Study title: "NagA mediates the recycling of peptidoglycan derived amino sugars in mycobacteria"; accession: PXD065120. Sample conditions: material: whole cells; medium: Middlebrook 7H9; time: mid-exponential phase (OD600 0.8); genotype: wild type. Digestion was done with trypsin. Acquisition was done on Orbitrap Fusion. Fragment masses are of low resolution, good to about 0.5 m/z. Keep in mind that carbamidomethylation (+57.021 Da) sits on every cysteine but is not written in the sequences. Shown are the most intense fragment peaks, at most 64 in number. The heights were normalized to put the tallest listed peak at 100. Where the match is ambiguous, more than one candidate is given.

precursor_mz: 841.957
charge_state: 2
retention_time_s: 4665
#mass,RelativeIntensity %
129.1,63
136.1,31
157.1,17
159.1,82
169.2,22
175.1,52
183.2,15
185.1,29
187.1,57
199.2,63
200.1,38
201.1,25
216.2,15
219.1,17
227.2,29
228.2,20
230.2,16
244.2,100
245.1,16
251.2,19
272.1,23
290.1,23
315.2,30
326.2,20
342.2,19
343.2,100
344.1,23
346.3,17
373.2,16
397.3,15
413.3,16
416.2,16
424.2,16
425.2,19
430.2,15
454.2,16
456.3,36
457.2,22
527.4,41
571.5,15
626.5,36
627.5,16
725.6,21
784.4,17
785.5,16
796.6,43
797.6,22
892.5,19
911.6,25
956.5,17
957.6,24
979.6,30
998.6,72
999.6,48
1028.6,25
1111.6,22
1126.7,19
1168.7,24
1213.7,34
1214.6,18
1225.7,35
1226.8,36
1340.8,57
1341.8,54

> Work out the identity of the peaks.
* 157.1 = y1-H2O
* 159.1 = a2
* 169.2 = b2-H2O
* 175.1 = y1
* 187.1 = b2
* 216.2 = a3
* 227.2 = b3-NH3
* 244.2 = b3
* 315.2 = a4
* 326.2 = y3-NH3 or b4-NH3
* 343.2 = y3 or b4
* 430.2 = a5
* 456.3 = y4 or y9 2+
* 527.4 = y5
* 626.5 = y6
* 627.5 = y6 isotope
* 725.6 = y7
* 796.6 = y8
* 797.6 = y8 isotope
* 911.6 = y9
* 998.6 = y10
* 999.6 = y10 isotope
* 1111.6 = y11
* 1168.7 = y12
* 1225.7 = y13
* 1340.8 = y14
* 1341.8 = y14 isotope

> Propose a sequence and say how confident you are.
SVGVDGGLSDAVVALPAR, 99%

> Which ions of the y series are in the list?
y1, y5, y6, y7, y8, y9, y10, y11, y12, y13 and y14.

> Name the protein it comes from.
3'(2'),5-bisphosphonucleoside 3'(2')-phosphohydrolase (cysQ, I7FGK6), residues 107 to 124.

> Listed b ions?
b2 and b3.

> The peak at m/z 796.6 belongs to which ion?
m/z 796.6, ion y8, the last 8 residues (AVVALPAR), charge 1+.